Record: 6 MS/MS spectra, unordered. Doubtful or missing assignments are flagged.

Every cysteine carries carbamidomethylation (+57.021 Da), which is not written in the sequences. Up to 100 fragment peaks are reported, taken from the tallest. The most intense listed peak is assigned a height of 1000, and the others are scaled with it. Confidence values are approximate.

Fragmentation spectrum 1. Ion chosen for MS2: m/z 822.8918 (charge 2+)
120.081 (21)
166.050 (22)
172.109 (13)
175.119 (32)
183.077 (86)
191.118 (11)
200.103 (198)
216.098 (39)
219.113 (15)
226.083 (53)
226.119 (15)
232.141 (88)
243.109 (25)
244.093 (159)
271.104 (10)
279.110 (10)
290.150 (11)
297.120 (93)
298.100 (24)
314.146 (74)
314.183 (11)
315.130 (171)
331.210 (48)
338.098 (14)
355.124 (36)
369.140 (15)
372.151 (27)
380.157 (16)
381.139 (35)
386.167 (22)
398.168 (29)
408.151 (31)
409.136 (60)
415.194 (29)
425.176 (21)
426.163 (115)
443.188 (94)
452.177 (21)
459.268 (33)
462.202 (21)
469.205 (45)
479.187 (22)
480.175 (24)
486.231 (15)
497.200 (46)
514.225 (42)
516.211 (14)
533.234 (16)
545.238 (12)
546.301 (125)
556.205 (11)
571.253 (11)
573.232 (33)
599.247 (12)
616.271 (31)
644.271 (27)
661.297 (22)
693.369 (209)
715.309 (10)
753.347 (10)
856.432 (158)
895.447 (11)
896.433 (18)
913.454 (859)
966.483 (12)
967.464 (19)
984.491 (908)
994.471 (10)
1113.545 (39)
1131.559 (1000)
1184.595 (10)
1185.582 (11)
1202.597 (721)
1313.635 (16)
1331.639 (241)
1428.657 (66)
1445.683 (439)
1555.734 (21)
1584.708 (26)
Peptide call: AQNEAFAGYFSQVGR
Reliability: 0.99
Not ruled out: nothing close
Error: -0.1 ppm
Explained intensity: 91%
Peak assignments:
* 120.081 = imm(F)
* 172.109 = a2
* 175.119 = y1
* 183.077 = b2-17
* 191.118 = int(AF-28)
* 200.103 = b2
* 216.098 = int(SQ)
* 219.113 = int(AF)
* 226.083 = int(NE-18)
* 232.141 = y2
* 243.109 = int(QN)
* 244.093 = int(NE)
* 290.150 = int(AFA)
* 297.120 = b3-17
* 314.146 = b3
* 314.183 = y3-17
* 315.130 = int(NEA)
* 331.210 = y3
* 372.151 = int(QNE)
* 415.194 = a4
* 425.176 = b4-18
* 426.163 = b4-17
* 443.188 = b4
* 459.268 = y4
* 462.202 = int(NEAF)
* 486.231 = a5
* 497.200 = b5-17
* 514.225 = b5
* 546.301 = y5
* 644.271 = b6-17
* 661.297 = b6
* 693.369 = y6
* 715.309 = b7-17
* 856.432 = y7
* 895.447 = y8-18
* 896.433 = y8-17
* 913.454 = y8
* 966.483 = y9-18
* 967.464 = y9-17
* 984.491 = y9
* 1113.545 = y10-18
* 1131.559 = y10
* 1184.595 = y11-18
* 1202.597 = y11
* 1313.635 = y12-18
* 1331.639 = y12
* 1428.657 = y13-17
* 1445.683 = y13
* 1555.734 = y14-18

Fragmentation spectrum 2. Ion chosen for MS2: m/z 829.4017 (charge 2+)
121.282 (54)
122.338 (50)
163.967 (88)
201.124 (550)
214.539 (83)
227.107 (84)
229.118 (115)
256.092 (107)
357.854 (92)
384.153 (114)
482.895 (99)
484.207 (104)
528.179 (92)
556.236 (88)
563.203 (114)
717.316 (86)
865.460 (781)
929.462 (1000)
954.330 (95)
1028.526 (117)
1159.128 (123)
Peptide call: DIDGTQVPIMM(ox)FFK
Reliability: 0.30
Not ruled out: DIDGTQVPIM(ox)MFFK [0.25]; another sequence or form [0.45]
The doubt is over which residue is modified.
Peak assignments (best match):
* 201.124 = a2
* 229.118 = b2
* 484.207 = b5-18
* 865.460 = y7-64
* 929.462 = y7
* 1028.526 = y8

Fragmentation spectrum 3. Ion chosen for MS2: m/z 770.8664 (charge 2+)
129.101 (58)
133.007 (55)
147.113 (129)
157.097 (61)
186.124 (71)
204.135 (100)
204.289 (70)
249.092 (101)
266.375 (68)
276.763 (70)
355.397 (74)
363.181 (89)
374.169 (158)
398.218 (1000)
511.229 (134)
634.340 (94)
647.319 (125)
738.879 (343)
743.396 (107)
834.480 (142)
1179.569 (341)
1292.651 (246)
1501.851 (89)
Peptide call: M(ox)TLDDDVRVEFGK
Reliability: 0.90
Not ruled out: nothing close
Error: -3.7 ppm
Explained intensity: 32%
Peak assignments:
* 129.101 = y1-18
* 147.113 = y1
* 186.124 = y2-18
* 204.135 = y2
* 249.092 = b2
* 834.480 = y7
* 1179.569 = y10
* 1292.651 = y11

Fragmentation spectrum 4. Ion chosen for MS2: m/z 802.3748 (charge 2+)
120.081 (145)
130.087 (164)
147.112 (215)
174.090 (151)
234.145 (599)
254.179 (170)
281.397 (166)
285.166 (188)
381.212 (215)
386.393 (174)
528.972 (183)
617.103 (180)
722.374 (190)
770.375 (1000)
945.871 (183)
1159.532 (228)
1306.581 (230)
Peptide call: QRPYETTM(ox)EAFSK
Reliability: 0.90
Not ruled out: nothing close
Error: +0.1 ppm
Explained intensity: 63%
Peak assignments:
* 120.081 = imm(F)
* 130.087 = y1-17
* 147.112 = y1
* 234.145 = y2
* 285.166 = b2
* 381.212 = y3
* 770.375 = p-64^2+
* 1159.532 = b10-64

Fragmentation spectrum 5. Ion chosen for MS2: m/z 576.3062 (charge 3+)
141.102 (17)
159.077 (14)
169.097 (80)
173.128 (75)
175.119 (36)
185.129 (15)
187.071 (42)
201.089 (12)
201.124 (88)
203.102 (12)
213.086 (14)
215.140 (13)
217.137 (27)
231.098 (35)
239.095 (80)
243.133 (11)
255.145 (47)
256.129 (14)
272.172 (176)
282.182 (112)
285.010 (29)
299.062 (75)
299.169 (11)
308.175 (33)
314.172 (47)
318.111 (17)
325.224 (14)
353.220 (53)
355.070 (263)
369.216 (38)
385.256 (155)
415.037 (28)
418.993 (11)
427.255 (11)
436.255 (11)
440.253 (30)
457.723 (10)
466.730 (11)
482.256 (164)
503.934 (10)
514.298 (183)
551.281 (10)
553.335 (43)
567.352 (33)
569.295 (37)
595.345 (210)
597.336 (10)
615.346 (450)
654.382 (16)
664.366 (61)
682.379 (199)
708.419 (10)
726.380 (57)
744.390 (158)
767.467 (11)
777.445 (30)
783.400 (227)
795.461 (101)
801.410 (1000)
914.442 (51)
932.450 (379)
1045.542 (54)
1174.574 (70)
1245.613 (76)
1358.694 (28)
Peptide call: LSPALAELMGETELPR
Reliability: 0.99
Not ruled out: nothing close
Error: -0.2 ppm
Explained intensity: 85%
Peak assignments:
* 141.102 = int(PA-28)
* 159.077 = int(GE-28)
* 169.097 = int(PA)
* 173.128 = a2
* 175.119 = y1
* 185.129 = int(AL)
* 187.071 = int(GE)
* 201.089 = int(AE)
* 201.124 = b2
* 203.102 = int(ET-28)
* 213.086 = int(ET-18)
* 215.140 = int(EL-28)
* 231.098 = int(ET)
* 243.133 = int(EL)
* 255.145 = y2-17
* 256.129 = int(SPA)
* 272.172 = y2
* 282.182 = int(PAL)
* 299.169 = y5-18^2+
* 308.175 = y5^2+
* 314.172 = int(LAE)
* 318.111 = int(MGE)
* 353.220 = int(PALA)
* 369.216 = b4
* 385.256 = y3
* 427.255 = int(LAEL)
* 457.723 = y8-18^2+
* 466.730 = y8^2+
* 514.298 = y4
* 553.335 = b6
* 595.345 = int(PALAEL)
* 597.336 = y5-18
* 615.346 = y5
* 654.382 = a7
* 664.366 = b7-18
* 682.379 = b7
* 726.380 = y6-18
* 744.390 = y6
* 767.467 = a8
* 777.445 = b8-18
* 783.400 = y7-18
* 795.461 = b8
* 801.410 = y7
* 914.442 = y8-18
* 932.450 = y8
* 1045.542 = y9
* 1174.574 = y10
* 1245.613 = y11
* 1358.694 = y12

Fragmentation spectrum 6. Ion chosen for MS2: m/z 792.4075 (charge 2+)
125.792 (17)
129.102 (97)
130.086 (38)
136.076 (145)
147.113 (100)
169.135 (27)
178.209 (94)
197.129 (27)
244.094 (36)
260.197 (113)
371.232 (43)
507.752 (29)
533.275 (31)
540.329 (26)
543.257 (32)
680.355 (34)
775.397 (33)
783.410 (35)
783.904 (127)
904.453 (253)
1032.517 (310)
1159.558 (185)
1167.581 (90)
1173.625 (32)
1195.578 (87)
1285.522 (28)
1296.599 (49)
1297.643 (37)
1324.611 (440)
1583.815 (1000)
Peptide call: QLRVEYDQYELK
Reliability: 0.90
Not ruled out: nothing close
Error: +0.8 ppm
Explained intensity: 83%
Peak assignments:
* 129.102 = y1-18
* 130.086 = y1-17
* 136.076 = imm(Y)
* 147.113 = y1
* 244.094 = int(DQ)
* 260.197 = y2
* 371.232 = y3-18
* 507.752 = b8-18^2+
* 680.355 = y5
* 783.410 = p-18^2+
* 783.904 = p-17^2+
* 904.453 = b7
* 1032.517 = b8
* 1167.581 = a9
* 1195.578 = b9
* 1324.611 = b10
* 1583.815 = p

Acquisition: Species in the dataset: Spodoptera frugiperda and Trichoplusia ni. Proteins were digested with trypsin. The peak lists were processed by MaxQuant, which moves fragments of known charge to their 1+ m/z.